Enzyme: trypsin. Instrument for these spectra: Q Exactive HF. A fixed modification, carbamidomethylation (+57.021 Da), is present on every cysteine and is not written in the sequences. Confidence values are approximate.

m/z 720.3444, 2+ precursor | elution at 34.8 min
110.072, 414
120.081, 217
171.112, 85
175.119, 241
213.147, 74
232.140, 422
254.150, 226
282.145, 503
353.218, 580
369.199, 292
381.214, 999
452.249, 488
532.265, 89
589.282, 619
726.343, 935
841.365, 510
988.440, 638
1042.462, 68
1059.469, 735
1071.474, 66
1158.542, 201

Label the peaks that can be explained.
y1 +R: 175.119
y2 +G: 232.140
y3 +H: 369.199
y4 +Y: 532.265
y5 +G: 589.282
y6 +H: 726.343
y7 +D: 841.365
y8 +F: 988.440
y9 +A: 1059.469
y10 +V: 1158.542
b3 +[Gln->pyro-Glu]-QAV: 282.145
b4 +V: 381.214
b5 +A: 452.249
b10: 1071.474
a3: 254.150
a4: 353.218
int(AV): 171.112
imm(H): 110.072
imm(F): 120.081

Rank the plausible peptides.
{"[Gln->pyro-Glu]-QAVVAFDHGYHGR": "99%"}

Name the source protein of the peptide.
(S)-3-amino-2-methylpropionate transaminase (gabT, A0A2T7WXJ3, Microbacterium testaceum), residues 182 to 194; the same sequence is also encoded elsewhere (other genes: 1).

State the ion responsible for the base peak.
The ion observed at m/z 381.214 is b4. It represents the first 4 residues (QAVV), charge 1+.

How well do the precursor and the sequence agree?
Computed m/z 720.3444, giving 0.0 ppm error.

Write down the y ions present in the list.
y1, y2, y3, y4, y5, y6, y7, y8, y9 and y10.